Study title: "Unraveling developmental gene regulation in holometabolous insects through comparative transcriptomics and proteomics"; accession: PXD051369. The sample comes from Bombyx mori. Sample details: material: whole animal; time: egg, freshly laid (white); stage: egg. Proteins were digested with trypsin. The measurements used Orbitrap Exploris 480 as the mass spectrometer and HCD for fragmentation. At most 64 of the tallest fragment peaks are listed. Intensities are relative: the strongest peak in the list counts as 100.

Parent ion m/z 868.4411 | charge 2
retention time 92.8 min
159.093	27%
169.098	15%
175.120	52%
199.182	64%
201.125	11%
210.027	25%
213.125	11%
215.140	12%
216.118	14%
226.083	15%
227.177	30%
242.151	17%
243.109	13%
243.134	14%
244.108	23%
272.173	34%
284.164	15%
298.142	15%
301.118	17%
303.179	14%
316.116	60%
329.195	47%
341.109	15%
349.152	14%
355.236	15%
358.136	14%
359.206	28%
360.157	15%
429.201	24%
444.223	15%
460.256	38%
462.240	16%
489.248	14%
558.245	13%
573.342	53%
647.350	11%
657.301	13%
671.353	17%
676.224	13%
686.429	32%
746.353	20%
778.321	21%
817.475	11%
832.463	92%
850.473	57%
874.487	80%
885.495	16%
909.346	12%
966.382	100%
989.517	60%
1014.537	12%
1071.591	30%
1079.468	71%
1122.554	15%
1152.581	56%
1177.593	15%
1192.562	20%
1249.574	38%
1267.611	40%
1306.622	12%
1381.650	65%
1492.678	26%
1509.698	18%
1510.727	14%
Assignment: LLQNDYDGMILTSPR
Match probability: 99%
Mods: none | Chemical formula: C75H122N20O25S | Calculated monoisotopic mass: 1734.8611 Da | Error: +3.8 ppm | Matched intensity: 43% | Protein's organism: Bombyx mori
Peak labels:
159.093	27% "n/a"
169.098	15% "n/a"
175.120	52% "y1"
199.182	64% "a2"
201.125	11% "n/a"
210.027	25% "n/a"
213.125	11% "n/a"
215.140	12% "int(LT)"
216.118	14% "n/a"
226.083	15% "n/a"
227.177	30% "b2"
242.151	17% "int(LQ)"
243.109	13% "int(QN)"
243.134	14% "n/a"
244.108	23% "n/a"
272.173	34% "y2"
284.164	15% "n/a"
298.142	15% "n/a"
301.118	17% "n/a"
303.179	14% "n/a"
316.116	60% "n/a"
329.195	47% "n/a"
341.109	15% "n/a"
349.152	14% "n/a"
355.236	15% "b3"
358.136	14% "int(QND)"
359.206	28% "y3"
360.157	15% "n/a"
429.201	24% "n/a"
444.223	15% "n/a"
460.256	38% "y4"
462.240	16% "n/a"
489.248	14% "n/a"
558.245	13% "n/a"
573.342	53% "y5"
647.350	11% "n/a"
657.301	13% "n/a"
671.353	17% "n/a"
676.224	13% "n/a"
686.429	32% "y6"
746.353	20% "y13-H2O++"
778.321	21% "n/a"
817.475	11% "y7"
832.463	92% "n/a"
850.473	57% "n/a"
874.487	80% "y8"
885.495	16% "n/a"
909.346	12% "n/a"
966.382	100% "n/a"
989.517	60% "y9"
1014.537	12% "n/a"
1071.591	30% "n/a"
1079.468	71% "n/a"
1122.554	15% "n/a"
1152.581	56% "y10"
1177.593	15% "n/a"
1192.562	20% "n/a"
1249.574	38% "n/a"
1267.611	40% "y11"
1306.622	12% "n/a"
1381.650	65% "y12"
1492.678	26% "y13-NH3"
1509.698	18% "y13"
1510.727	14% "n/a"